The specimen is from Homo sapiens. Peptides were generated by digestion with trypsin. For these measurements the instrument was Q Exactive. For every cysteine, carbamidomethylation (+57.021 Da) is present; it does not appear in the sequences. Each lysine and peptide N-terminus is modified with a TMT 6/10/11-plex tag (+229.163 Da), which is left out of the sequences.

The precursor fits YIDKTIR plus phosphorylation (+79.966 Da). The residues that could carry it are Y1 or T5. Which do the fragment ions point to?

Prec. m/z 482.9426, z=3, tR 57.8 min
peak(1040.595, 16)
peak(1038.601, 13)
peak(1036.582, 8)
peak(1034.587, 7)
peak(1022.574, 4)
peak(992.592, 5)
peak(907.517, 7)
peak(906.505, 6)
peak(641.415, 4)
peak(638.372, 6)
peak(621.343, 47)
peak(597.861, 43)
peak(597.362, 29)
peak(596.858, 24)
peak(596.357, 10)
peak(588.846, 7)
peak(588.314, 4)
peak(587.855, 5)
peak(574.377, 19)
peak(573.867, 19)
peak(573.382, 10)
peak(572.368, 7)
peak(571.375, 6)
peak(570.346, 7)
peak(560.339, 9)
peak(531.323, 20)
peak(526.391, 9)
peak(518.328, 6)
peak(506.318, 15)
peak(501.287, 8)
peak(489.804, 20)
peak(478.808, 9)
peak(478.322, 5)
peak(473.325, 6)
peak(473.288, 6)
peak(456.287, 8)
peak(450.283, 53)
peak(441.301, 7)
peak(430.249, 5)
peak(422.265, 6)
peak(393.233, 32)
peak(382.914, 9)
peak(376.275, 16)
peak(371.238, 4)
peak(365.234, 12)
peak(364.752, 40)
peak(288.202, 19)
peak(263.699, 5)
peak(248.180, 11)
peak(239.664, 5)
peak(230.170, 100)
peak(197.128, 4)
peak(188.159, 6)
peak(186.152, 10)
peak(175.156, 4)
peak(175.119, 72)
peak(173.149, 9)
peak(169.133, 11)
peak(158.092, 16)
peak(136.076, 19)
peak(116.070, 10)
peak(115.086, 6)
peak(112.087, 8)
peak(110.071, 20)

The ions b1 at 393.233, b4++ at 489.804 and b3 at 621.343 fit T5 and not Y1. The answer is T5, corresponding to YIDKT[Phospho]IR.

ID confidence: 0.99
Fragment ions:
| m/z | ion |
|---|---|
| 112.087 | Imm-R-NH3 |
| 136.076 | Imm-Y |
| 158.092 | y1-NH3 |
| 175.119 | y1 |
| 230.170 | tag ion |
| 288.202 | y2 |
| 364.752 | y4-H3PO4++ |
| 365.234 | a1 |
| 371.238 | y3-H3PO4 |
| 393.233 | b1 |
| 422.265 | y5-H3PO4++ |
| 450.283 | precursor-H3PO4+++ |
| 473.288 | int(DK) |
| 478.322 | a2 |
| 478.808 | y6-H3PO4++ |
| 489.804 | b4++ |
| 506.318 | b2 |
| 531.323 | b5-H3PO4++ |
| 621.343 | b3 |
| 1036.582 | y6-H2O |